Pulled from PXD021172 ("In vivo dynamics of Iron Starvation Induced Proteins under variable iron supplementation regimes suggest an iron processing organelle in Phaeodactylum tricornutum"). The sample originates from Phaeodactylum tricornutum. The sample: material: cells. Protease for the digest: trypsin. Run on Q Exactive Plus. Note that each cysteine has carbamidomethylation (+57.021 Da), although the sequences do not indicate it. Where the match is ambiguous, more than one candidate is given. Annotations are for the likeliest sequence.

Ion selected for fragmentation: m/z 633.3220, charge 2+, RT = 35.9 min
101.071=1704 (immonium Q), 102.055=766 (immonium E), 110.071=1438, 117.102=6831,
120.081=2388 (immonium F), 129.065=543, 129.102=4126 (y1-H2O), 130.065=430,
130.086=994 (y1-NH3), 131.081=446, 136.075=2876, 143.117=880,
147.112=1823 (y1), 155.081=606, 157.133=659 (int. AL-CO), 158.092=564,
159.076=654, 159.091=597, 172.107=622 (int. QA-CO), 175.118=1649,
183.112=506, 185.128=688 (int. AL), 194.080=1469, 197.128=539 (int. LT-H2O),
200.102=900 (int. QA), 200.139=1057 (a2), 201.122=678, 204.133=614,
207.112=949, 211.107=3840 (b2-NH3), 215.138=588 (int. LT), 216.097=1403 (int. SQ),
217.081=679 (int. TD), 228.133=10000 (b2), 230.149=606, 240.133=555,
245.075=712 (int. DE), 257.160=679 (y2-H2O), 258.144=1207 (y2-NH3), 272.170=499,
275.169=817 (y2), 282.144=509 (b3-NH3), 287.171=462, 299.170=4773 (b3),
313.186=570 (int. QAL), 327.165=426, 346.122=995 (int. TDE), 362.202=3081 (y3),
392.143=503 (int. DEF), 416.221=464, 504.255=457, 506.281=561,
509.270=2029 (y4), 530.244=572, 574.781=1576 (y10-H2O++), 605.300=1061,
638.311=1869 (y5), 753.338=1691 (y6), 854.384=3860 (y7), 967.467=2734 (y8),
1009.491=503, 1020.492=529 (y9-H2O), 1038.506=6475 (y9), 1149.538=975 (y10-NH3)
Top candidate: VQALTDEFSQK
Est. probability: 0.99
Calculated mass: 1264.6299 Da
Cleavages seen: 9 of 10
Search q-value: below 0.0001
From protein: Saccharopine dehydrogenase NADP binding domain-containing protein (PHATRDRAFT_41409, B7GE54)
Neutral mass: 1264.629 Da